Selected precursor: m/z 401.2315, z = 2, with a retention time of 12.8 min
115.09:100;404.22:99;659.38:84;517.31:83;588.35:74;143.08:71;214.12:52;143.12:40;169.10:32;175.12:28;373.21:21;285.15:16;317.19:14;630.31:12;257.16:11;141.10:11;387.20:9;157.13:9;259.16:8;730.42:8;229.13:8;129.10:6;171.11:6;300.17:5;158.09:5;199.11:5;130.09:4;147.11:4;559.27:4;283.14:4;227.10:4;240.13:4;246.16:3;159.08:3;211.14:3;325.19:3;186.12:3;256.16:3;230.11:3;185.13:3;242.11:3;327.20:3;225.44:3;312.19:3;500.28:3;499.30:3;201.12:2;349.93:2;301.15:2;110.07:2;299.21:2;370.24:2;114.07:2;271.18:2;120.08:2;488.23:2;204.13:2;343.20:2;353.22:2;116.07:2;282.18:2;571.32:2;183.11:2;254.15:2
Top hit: AAAAISAAR - 99%
PTMs: none; Error: -2.5 ppm; Measured neutral mass: 800.448 Da; Residues the ladder does not order: none
Peaks accounted for:
115.09:100 [a2];404.22:99 [y4];659.38:84 [y7];517.31:83 [y5];588.35:74 [y6];143.08:71 [b2];214.12:52 [b3];143.12:40 [?];169.10:32 [?];175.12:28 [y1];373.21:21 [?];285.15:16 [b4];317.19:14 [y3];630.31:12 [?];257.16:11 [a4];141.10:11 [?];387.20:9 [y4-17];157.13:9 [internal AI-28];259.16:8 [y5^2+];730.42:8 [y8];229.13:8 [y2-17];129.10:6 [?];171.11:6 [?];300.17:5 [y3-17];158.09:5 [y1-17];199.11:5 [?];130.09:4 [?];147.11:4 [?];559.27:4 [?];283.14:4 [?];227.10:4 [?];240.13:4 [?];246.16:3 [y2];159.08:3 [internal SA];211.14:3 [?];325.19:3 [?];186.12:3 [a3];256.16:3 [internal AAI];230.11:3 [internal SAA];185.13:3 [internal AI];242.11:3 [?];327.20:3 [internal AAAI];225.44:3 [?];312.19:3 [?];500.28:3 [y5-17];499.30:3 [y5-18];201.12:2 [internal IS];349.93:2 [?];301.15:2 [?];110.07:2 [?];299.21:2 [?];370.24:2 [?];114.07:2 [?];271.18:2 [?];120.08:2 [?];488.23:2 [?];204.13:2 [?];343.20:2 [internal AAIS];353.22:2 [?];116.07:2 [?];282.18:2 [?];571.32:2 [y6-17];183.11:2 [internal IS-18];254.15:2 [?]

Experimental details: Recorded for this sample: organism: Arabidopsis thaliana; strain: Col-0; material: purified chloroplasts from rosette leaves; time: about 9 weeks after sowing; medium: potting mix, short day (10 h light); extract: PreOmics iST lysis, S-trap tryptic digest. The enzyme used for digestion was trypsin. Instrument = Q Exactive HF; fragmentation = HCD.